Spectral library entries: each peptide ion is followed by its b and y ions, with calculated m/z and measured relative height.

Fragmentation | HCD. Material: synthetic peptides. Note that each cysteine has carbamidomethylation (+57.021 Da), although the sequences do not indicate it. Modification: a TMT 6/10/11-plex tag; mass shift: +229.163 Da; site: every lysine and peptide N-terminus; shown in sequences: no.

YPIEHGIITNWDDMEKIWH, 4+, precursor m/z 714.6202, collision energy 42
156.077 74 y1
342.156 15 y2
393.234 40 b1
435.240 54 b5++
455.240 4 y3
463.750 100 b6++
490.286 8 b2
520.292 21 b7++
576.834 7 b8++
594.308 1 y7++
603.370 22 b3
627.358 2 b9++
684.380 4 b10++
732.413 61 b4
812.498 4 y4
869.472 4 b5
892.446 1 b13++
926.493 5 b6
941.541 2 y5
1039.577 2 b7
1072.581 1 y6
1152.661 1 b8
1187.608 2 y7
1302.635 2 y8

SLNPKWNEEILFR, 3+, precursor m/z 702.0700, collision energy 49
175.119 100 y1
317.202 98 b1
322.187 19 y2
430.286 39 b2
435.271 11 y3
499.824 29 b5++
544.329 57 b3
548.355 19 y4
592.863 5 b6++
641.382 8 b4
649.885 9 b7++
677.398 11 y5
714.406 10 b8++
778.927 6 b9++
780.940 2 y10++
806.441 4 y6
920.484 5 y7
1106.563 8 y8

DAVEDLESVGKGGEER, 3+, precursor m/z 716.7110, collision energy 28
175.119 11 y1
304.162 23 y2
345.197 8 b1
416.234 3 b2
481.267 3 y7++
515.303 5 b3
574.317 18 y9++
644.345 5 b4
695.380 100 y11++
752.894 6 y12++
759.372 35 b5
801.443 6 b11++
829.954 3 b12++
866.949 2 y14++
902.468 8 y15++
922.986 23 b14++
961.526 3 y7
987.507 11 b15++
1001.499 6 b7

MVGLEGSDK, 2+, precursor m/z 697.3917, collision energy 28
361.211 59 b1
376.276 100 y1
460.279 40 b2
491.303 7 y2
517.301 12 b3
578.335 5 y3
630.385 15 b4
635.356 35 y4
759.427 16 b5
764.399 15 y5
816.449 3 b6
877.483 3 y6
934.504 18 y7
1018.508 13 b8
1033.573 12 y8

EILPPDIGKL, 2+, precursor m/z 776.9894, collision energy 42
359.213 100 b1
436.276 3 y6++
472.297 79 b2
484.803 8 y7++
489.360 7 y2
546.381 22 y3
585.381 40 b3
659.465 27 y4
682.434 3 b4
774.492 7 y5
871.545 18 y6
894.513 5 b6
968.598 44 y7
1081.682 4 y8

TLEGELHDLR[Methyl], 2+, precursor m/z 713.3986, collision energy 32
189.135 13 y1
302.219 100 y2
331.218 8 b1
417.246 2 y3
444.302 5 b2
505.279 4 b7++
554.305 2 y4
562.793 24 b8++
573.345 11 b3
619.335 6 b9++
630.366 2 b4
667.389 7 y5
759.409 13 b5
853.453 6 y7
872.493 10 b6
982.495 4 y8
1009.552 3 b7
1095.579 5 y9
1124.578 43 b8
1237.663 3 b9

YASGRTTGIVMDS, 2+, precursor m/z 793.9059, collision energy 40
106.050 4 y1
221.077 32 y2
352.117 13 y3
393.234 63 b1
433.240 4 b6++
464.271 34 b2
483.764 5 b7++
512.275 63 b8++
551.303 21 b3
568.817 74 b9++
608.324 15 b4
618.351 60 b10++
683.871 26 b11++
741.385 100 b12++
1023.542 10 b8
1036.509 9 y10
1123.541 11 y11
1136.626 15 b9
1194.578 20 y12
1235.695 7 b10

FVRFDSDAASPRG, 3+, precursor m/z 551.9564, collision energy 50
232.140 4 y2
316.708 26 b3++
329.193 35 y3
377.239 82 b1
416.225 23 y4
447.755 36 b5++
476.307 42 b2
487.262 26 y5
491.271 5 b6++
548.785 100 b7++
558.299 77 y6
584.303 17 b8++
619.822 5 b9++
673.326 11 y7
760.358 18 y8
875.385 5 y9
1022.454 8 y10
1096.562 6 b7

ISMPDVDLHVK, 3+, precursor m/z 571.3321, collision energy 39
306.705 50 y3++
343.254 27 b1
363.247 9 y4++
376.276 100 y1
420.761 2 y5++
430.286 24 b2
470.295 4 y6++
475.344 95 y2
561.327 39 b3
576.335 3 y8++
612.403 30 y3
619.326 3 b9++
725.487 5 y4
773.406 38 b5
840.514 5 y5
872.475 3 b6
987.502 37 b7
1100.586 9 b8

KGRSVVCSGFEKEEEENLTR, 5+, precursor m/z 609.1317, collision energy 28
175.119 100 y1
276.167 20 y2
294.218 8 b1++
296.532 8 b4+++
329.555 4 b5+++
362.578 16 b6+++
389.251 8 y3
415.922 36 b7+++
444.932 36 b8+++
463.939 72 b9+++
503.294 48 y4
512.962 24 b10+++
543.363 12 b6++
555.976 44 b11+++
623.379 12 b7++
632.336 48 y5
666.895 12 b8++
675.062 24 b12+++
688.865 64 y9++
695.405 60 b9++
753.386 72 y10++
761.091 24 b14+++
761.379 40 y6
768.940 16 b10++
804.105 12 b15+++
826.920 28 y11++
847.119 12 b16+++
855.431 36 y12++
885.133 16 b17+++
890.421 28 y7
898.947 32 y13++
978.962 12 y14++
1019.464 12 y8

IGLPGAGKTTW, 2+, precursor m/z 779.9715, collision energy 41
205.097 2 y1
306.145 1 y2
343.254 34 b1
400.276 100 b2
411.240 1 y5++
513.360 54 b3
523.795 3 y8++
576.879 5 b8++
610.413 2 b4
627.403 2 b9++
667.434 8 b5
677.927 3 b10++
738.471 6 b6
764.450 7 y4
795.493 4 b7
821.472 15 y5
892.509 10 y6
949.530 12 y7
1046.583 67 y8
1159.667 3 y9
1216.689 14 y10

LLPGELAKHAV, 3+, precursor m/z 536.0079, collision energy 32
189.123 2 y2
326.182 19 y3
342.224 2 y4++
343.254 7 b1
377.742 7 y5++
434.284 14 y6++
456.338 25 b2
575.843 8 y9++
610.413 6 b4
632.385 4 y10++
640.921 100 b8++
683.440 9 y4
709.450 5 b9++
739.455 32 b5
754.477 9 y5
852.539 7 b6
867.561 2 y6
923.576 3 b7